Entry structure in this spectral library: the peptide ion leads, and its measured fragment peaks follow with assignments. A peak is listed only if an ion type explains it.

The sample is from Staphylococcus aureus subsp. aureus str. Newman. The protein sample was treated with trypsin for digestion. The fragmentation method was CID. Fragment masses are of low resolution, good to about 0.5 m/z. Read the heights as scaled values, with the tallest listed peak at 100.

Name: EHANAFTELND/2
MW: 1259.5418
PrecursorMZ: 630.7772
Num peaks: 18
231.09 12 y2-NH3
248.12 19 y2
344.27 7 y3-NH3
361.18 13 y3
490.28 11 y4
573.24 12 y5-H2O
591.28 43 y5
621.60 100 precursor-H2O++
652.25 12 b6-H2O
670.35 71 b6
738.44 16 y6
753.42 8 b7-H2O
771.29 33 b7
882.38 20 b8-H2O
900.44 90 b8
995.46 9 b9-H2O
1013.48 82 b9
1113.62 7 y10-H2O
Confidence in the match: 99%

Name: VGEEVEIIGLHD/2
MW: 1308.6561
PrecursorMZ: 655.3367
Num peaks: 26
271.19 13 y2
286.17 4 b3
384.27 4 y3
415.17 16 b4
441.23 59 y4
486.37 6 a5
496.35 4 b5-H2O
514.37 15 b5
554.34 38 y5
625.34 5 b6-H2O
643.38 21 b6
644.44 3 b6 M+1
667.43 21 y6
738.38 8 b7-H2O
756.36 28 b7
778.55 6 y7-H2O
796.57 100 y7
797.47 15 y7 M+1
851.59 10 b8-H2O
869.49 44 b8
895.53 31 y8
896.56 4 y8 M+1
926.55 11 b9
1024.63 12 y9
1039.65 8 b10
1210.70 6 y11
Confidence in the match: 99%

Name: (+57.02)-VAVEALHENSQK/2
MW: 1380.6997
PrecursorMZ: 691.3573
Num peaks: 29
200.15 4 a2
228.13 8 b2
327.28 6 b3
362.27 4 y3
456.32 7 b4
476.32 9 y4
527.26 21 b5
577.69 92 y10++
605.34 15 y5
606.39 3 y5 M+1
613.50 10 y11++
682.45 100 precursor-H2O++
742.44 31 y6
777.40 12 b7
855.45 16 y7
906.54 12 b8
926.51 20 y8
1020.58 14 b9
1021.68 3 b9 M+1
1037.55 4 y9-H2O
1055.58 30 y9
1056.59 3 y9 M+1
1107.63 3 b10
1136.61 3 y10-H2O
1154.66 37 y10
1155.72 11 y10 M+1
1225.61 5 y11
1235.66 9 b11
1236.73 3 b11 M+1
Confidence in the match: 85%